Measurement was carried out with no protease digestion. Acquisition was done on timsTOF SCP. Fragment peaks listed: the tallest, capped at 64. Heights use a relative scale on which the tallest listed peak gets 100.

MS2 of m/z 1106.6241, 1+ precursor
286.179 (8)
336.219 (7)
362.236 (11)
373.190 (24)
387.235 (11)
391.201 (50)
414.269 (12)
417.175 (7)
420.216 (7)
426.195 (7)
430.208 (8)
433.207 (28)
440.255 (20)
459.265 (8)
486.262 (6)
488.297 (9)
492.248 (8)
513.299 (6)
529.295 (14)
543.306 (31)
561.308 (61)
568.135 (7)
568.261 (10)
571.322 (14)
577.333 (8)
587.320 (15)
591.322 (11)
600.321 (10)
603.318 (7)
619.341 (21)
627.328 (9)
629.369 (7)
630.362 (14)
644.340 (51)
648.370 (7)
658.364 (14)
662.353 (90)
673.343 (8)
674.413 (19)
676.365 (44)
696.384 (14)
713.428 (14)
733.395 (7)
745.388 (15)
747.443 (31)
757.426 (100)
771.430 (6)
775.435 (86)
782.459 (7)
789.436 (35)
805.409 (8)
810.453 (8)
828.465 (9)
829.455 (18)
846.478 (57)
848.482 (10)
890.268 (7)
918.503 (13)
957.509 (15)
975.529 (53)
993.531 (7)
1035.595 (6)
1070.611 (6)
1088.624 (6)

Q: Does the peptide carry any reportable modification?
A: No, there is none to report.

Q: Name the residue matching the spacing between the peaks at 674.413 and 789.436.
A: Here the gap is 115.023, a match for aspartate (D) with its residue mass of 115.027.

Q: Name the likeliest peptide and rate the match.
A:
#1 AVFDKTLAEL, very strong, 99%

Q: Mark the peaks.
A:
* 757.43 = b7-H2O
* 662.35 = b6
* 775.44 = b7
* 561.31 = b5
* 846.48 = b8
* 975.53 = b9
* 644.34 = b6-H2O
* 391.20 = internal FDK
* 789.44 = y7
* 543.31 = b5-H2O
* 747.44 = a7
* 433.21 = b4
* 674.41 = y6
* 829.46 = b8-NH3
* 957.51 = b9-H2O
* 918.50 = y8-H2O
* 414.27 = internal KTLA
* 828.47 = b8-H2O
* 286.18 = internal TLA
* 492.25 = internal FDKT
* 1088.62 = prec-H2O
* 1035.60 = y9
* 771.43 = y7-H2O

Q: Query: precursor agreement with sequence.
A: Theoretical m/z = 1106.6092, thus error = +13.5 ppm.

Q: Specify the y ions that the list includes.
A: y6, y7 and y9.